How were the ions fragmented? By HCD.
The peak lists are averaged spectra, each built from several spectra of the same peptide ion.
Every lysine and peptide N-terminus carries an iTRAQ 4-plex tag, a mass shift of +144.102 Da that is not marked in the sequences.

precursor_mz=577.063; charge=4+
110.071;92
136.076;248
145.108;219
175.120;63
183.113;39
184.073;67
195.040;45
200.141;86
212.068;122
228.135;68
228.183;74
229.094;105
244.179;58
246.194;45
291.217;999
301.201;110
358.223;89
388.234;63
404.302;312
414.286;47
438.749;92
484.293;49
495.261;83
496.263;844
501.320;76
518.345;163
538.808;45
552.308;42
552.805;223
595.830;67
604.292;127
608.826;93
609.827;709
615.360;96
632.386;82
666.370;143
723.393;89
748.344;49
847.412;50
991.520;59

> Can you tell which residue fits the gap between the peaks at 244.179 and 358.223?
Difference 114.044, in line with asparagine (N) (residue mass 114.043).

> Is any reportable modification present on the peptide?
Negative.

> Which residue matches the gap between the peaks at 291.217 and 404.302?
For a gap of 113.085, the match is leucine or isoleucine (L/I), with residue mass 113.084.

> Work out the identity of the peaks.
y1 +K (291.217), y2 +I (404.302), y3 +N (518.345), y4 +N (632.386), b1 +V (244.179), b2 +N (358.223), b4 +MD (604.292), b5++ +K (438.749), b6 +D (991.520), b6++ (496.263), b7++ +I (552.805), b8++ +N (609.827), b9++ +L (666.370), b10++ +N (723.393), y3-NH3 (501.320), y4-NH3 (615.360), internal IN-CO (200.141), internal IN (228.135), internal NN (229.094), internal DK (388.234), intact tag (145.108)

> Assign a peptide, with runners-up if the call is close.
VNMDKDINLNNNNNIK
Certainty: high

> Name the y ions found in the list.
y1, y2, y3 and y4.

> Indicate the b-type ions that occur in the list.
b1, b2, b4, b5, b6, b7, b8, b9 and b10.